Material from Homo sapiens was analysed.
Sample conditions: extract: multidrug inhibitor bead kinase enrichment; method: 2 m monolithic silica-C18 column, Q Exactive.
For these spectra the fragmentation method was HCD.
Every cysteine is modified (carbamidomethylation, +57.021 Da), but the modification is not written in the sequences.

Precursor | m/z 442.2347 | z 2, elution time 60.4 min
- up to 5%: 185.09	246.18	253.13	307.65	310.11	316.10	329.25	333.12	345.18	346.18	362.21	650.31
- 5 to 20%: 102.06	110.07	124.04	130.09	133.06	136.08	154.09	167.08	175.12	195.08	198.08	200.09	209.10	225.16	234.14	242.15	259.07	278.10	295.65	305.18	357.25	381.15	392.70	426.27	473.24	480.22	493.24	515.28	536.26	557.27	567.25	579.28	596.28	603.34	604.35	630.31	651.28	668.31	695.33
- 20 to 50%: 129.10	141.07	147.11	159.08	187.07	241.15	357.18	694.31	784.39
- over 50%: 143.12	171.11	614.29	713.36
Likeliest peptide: VAVGDHASK - 99%
Modified residues: none
Formula: C37H62N12O13
Calculated monoisotopic mass: 882.4559 Da
Share of listed intensity explained: 62%
From protein: Aspartate--tRNA ligase, cytoplasmic (DARS1, P14868)
Order not shown by the fragments: D5-H6
Assignments: immonium H (110.07), y1-H2O (129.10), y1-NH3 (130.09), internal AS-H2O (141.07), a2 (143.12), y1 (147.11), internal AS (159.08), b2 (171.11), internal HA (209.10), y2 (234.14), y3 (305.18), y6 2+ (307.65), internal GDH (310.11), y7 2+ (357.18), internal GDHA (381.15), y8 2+ (392.70), y5 (557.27), b6 (579.28), y6-H2O (596.28), y6 (614.29), y7 (713.36), y8 (784.39)